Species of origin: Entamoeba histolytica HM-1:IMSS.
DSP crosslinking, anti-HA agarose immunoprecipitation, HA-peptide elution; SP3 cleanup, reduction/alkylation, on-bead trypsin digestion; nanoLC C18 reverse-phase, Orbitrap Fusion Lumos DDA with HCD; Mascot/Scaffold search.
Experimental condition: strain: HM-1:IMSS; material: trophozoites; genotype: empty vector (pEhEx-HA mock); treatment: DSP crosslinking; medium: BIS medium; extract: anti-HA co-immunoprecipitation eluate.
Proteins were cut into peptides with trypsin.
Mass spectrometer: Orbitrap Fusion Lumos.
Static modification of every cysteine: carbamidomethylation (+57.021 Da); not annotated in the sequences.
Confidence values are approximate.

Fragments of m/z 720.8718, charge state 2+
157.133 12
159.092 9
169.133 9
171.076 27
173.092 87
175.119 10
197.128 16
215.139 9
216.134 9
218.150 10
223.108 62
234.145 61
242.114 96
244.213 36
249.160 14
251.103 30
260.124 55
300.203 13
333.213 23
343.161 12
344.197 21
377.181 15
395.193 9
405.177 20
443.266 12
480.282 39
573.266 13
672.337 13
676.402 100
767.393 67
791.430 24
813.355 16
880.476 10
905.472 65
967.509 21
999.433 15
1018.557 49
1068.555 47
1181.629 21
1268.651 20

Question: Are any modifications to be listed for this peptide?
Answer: No modifications to list.

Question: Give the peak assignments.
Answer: y2 +SK at 234.145, y3 +V at 333.213, y4 +F at 480.282, y6 +PV at 676.402, y7 +D at 791.430, y8 +N at 905.472, y9 +L at 1018.557, y10 +Y at 1181.629, y11 +S at 1268.651, b2 +TA at 173.092, b3 +S at 260.124, y2-H2O at 216.134, b3-H2O at 242.114, b4-H2O at 405.177, internal PV-CO at 169.133, internal PV at 197.128, internal SY-CO at 223.108, internal SY at 251.103, internal LND at 343.161, internal PVF at 344.197, internal PVFV at 443.266

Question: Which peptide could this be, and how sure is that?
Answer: TASYLNDPVFVSK (almost certain, 99%)

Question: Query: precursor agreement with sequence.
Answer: Referenced to the computed m/z of 720.8721, the error is -0.4 ppm.

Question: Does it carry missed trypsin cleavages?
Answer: None were missed.

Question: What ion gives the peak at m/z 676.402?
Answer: At m/z 676.402 the ion is y6, which denotes the last 6 residues (PVFVSK), charge 1+.

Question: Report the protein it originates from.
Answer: TPR repeat protein (EHI_023300, C4LUP1), residues 144 to 156.